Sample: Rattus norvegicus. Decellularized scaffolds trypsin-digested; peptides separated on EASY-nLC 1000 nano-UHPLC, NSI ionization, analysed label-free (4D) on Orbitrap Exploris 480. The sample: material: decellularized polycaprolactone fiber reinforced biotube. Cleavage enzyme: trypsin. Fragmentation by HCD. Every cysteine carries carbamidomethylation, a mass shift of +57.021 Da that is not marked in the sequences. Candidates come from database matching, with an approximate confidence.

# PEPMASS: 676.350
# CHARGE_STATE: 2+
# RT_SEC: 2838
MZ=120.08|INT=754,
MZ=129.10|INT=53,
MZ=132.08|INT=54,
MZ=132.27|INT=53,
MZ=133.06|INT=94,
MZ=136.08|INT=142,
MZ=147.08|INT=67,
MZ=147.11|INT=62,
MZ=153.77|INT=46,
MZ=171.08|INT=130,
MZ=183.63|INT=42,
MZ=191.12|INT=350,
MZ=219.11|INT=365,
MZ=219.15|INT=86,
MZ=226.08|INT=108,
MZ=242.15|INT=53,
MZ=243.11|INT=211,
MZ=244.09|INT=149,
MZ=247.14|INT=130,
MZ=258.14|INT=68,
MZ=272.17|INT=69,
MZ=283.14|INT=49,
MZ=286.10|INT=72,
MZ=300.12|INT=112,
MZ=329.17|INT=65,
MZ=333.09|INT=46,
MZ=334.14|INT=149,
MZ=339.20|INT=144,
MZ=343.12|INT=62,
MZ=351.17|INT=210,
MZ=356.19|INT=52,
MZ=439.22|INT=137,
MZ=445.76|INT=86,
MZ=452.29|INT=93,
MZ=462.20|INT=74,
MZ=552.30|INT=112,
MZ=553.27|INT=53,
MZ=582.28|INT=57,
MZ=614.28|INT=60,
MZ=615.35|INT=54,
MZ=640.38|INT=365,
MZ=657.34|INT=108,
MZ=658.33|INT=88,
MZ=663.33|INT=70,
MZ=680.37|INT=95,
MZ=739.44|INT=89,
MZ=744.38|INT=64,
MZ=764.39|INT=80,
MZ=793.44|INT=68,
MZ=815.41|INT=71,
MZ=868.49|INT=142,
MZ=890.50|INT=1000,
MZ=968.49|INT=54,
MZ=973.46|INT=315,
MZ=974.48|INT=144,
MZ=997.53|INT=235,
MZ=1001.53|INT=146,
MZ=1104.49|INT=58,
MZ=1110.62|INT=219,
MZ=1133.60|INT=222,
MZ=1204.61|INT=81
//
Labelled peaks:
  147.11 y1
  439.22 y3
  552.30 y4
  680.37 y5
  793.44 y6
  890.50 y7
  445.76 y7 2+
  1133.60 y9
  1204.61 y10
  219.11 b2
  334.14 b3
  462.20 b4
  129.10 y1-H2O
  258.14 y2-H2O
  663.33 y5-NH3
  1001.53 y8-NH3
  191.12 a2
  242.15 int. IQ
  244.09 int. DQ
  339.20 int. QPI
  452.29 int. PIQI
  120.08 F immonium
  136.08 Y immonium
Sequences that fit:
1. FADQPIQIYEK [almost certain]
Formula: C63H94N14O19 | Theoretical neutral mass: 1350.6820 Da | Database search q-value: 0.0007 | Precursor neutral mass: 1350.685 Da | Peptide ends: one end was not made by the enzyme | Residues the ladder does not order: Y9-E10